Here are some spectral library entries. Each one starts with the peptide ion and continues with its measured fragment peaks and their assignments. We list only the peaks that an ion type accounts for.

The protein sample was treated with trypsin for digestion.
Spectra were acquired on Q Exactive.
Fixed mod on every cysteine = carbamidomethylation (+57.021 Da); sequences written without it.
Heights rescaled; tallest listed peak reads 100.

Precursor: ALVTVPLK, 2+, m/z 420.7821
129.103: 15 y1-H2O
130.087: 10 y1-NH3
147.113: 25 y1
157.134: 73 a2
173.129: 7 internal-VT-CO
183.114: 4 internal-VT-H2O
183.149: 24 internal-PL-CO
185.129: 25 b2
185.165: 6 internal-LV-CO
201.123: 5 internal-VT
211.144: 19 internal-PL
213.160: 2 internal-LV
260.197: 13 y2
298.175: 2 internal-TVP
339.239: 4 y3-H2O
357.250: 100 y3
456.319: 11 y4
557.366: 16 y5
656.436: 21 y6
How sure: 0.99

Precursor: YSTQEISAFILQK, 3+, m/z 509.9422
101.072: 15 imm Q
102.055: 9 imm E
120.081: 100 imm F
129.102: 30 y1-H2O
136.076: 75 imm Y
201.123: 13 internal-IS
223.109: 11 a2
230.115: 24 internal-TQ
251.102: 9 b2
258.109: 11 internal-QE
258.144: 31 y2-NH3
275.171: 12 y2
306.145: 23 internal-SAF
388.256: 22 y3
419.228: 15 internal-ISAF
501.346: 15 y4
609.247: 12 b5
648.407: 14 y5
806.481: 16 y7
How sure: 0.99